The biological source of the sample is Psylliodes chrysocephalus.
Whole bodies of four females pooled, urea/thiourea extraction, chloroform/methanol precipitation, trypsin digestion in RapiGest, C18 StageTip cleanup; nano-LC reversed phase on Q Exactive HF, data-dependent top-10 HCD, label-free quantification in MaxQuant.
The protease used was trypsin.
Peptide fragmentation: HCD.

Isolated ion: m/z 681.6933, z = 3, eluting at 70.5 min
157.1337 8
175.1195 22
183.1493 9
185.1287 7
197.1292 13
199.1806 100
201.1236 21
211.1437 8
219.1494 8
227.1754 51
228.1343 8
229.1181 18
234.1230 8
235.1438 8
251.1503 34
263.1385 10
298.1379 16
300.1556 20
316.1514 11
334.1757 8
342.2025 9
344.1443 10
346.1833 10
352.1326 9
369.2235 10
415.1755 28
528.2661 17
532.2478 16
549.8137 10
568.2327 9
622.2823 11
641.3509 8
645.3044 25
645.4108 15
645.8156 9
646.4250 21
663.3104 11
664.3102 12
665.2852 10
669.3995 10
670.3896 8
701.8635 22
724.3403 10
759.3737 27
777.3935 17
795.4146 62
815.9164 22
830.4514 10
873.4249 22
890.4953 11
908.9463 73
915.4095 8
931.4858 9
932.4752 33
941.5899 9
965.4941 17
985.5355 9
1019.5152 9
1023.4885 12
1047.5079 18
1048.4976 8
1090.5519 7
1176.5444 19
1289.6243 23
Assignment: ILADLDILEDHPNFYVR (0.99)
Modifications: none | Formula: C94H143N23O28 | Matched intensity: 57% | Neutral mass: 2042.058 Da | Order not fixed by the main ion series: P12-V16
Fragment annotation:
157.13  int LA-CO
175.12  y1
185.13  int LA
199.18  a2
201.12  int DL-CO
227.18  b2
229.12  int DL
235.14  int YV-CO
263.14  int YV
300.16  int LAD
342.20  int LDI
344.14  int DLD
641.35  b6
701.86  y11²⁺
759.37  y12²⁺
795.41  y6
815.92  y13²⁺
873.42  y14²⁺
908.95  y15²⁺
932.48  y7
965.49  y16²⁺
1047.51  y8
1176.54  y9
1289.62  y10